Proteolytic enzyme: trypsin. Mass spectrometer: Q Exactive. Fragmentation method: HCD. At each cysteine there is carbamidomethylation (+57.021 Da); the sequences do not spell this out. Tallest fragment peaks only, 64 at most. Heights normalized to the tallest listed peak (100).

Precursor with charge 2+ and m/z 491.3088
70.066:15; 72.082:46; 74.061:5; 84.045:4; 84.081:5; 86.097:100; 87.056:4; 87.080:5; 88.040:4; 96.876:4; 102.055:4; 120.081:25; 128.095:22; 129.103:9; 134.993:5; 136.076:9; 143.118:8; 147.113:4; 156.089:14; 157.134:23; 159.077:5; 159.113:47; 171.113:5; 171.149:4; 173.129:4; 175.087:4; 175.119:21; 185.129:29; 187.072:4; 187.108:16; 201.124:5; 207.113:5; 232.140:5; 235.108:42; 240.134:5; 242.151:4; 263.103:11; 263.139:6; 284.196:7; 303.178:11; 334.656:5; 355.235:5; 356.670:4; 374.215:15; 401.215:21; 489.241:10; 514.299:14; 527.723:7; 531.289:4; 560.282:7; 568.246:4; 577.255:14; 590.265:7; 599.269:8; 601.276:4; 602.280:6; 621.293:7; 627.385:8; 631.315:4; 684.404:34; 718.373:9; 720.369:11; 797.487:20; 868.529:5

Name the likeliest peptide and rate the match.
LALGLLPER
Probability correct: 0.99

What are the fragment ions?
y1 = 175.119 | y3 = 401.215 | y4 = 514.299 | y5 = 627.385 | y6 = 684.404 | y7 = 797.487 | y8 = 868.529 | b2 = 185.129 | b4 = 355.235 | a2 = 157.134 | int ALG = 242.151 | int LGL = 284.196 | P immonium = 70.066 | E-18 immonium = 84.045 | L/I immonium = 86.097 | E immonium = 102.055

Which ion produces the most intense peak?
The ion at m/z 86.097 is L/I immonium, corresponding to the immonium ion of leucine or isoleucine.

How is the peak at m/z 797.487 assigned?
m/z 797.487: y7, the last 7 residues (LGLLPER), charge 1+.